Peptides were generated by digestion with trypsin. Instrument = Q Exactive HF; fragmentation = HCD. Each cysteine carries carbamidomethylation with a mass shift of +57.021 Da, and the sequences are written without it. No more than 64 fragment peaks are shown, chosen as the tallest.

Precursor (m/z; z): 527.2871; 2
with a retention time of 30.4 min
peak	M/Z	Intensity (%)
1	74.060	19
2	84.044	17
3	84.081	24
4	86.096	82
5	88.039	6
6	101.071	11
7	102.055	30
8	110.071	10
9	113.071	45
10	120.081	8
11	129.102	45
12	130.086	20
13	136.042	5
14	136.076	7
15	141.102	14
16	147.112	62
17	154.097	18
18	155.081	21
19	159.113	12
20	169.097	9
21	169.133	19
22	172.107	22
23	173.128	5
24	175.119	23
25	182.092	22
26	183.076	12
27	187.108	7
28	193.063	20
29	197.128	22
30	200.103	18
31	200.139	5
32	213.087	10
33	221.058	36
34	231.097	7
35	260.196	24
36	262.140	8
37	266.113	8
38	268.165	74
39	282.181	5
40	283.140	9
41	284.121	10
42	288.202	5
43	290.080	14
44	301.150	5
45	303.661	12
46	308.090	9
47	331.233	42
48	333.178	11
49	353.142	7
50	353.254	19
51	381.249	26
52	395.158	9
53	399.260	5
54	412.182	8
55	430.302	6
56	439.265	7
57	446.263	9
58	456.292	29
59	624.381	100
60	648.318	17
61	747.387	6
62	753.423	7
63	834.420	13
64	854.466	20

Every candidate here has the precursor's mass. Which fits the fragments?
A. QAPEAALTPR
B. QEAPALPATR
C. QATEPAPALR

C fits best.

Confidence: near certain
Peaks accounted for: {"74.060": "immonium T", "84.044": "immonium E-H2O", "86.096": "immonium L/I", "101.071": "a1", "102.055": "immonium E", "172.107": "a2", "175.119": "y1", "182.092": "b2-H2O", "183.076": "b2-NH3", "200.103": "b2", "282.181": "int(PAL)", "283.140": "b3-H2O", "284.121": "b3-NH3", "288.202": "y2", "301.150": "b3", "412.182": "b4-H2O", "439.265": "y4-NH3", "456.292": "y4", "624.381": "y6", "753.423": "y7", "854.466": "y8"}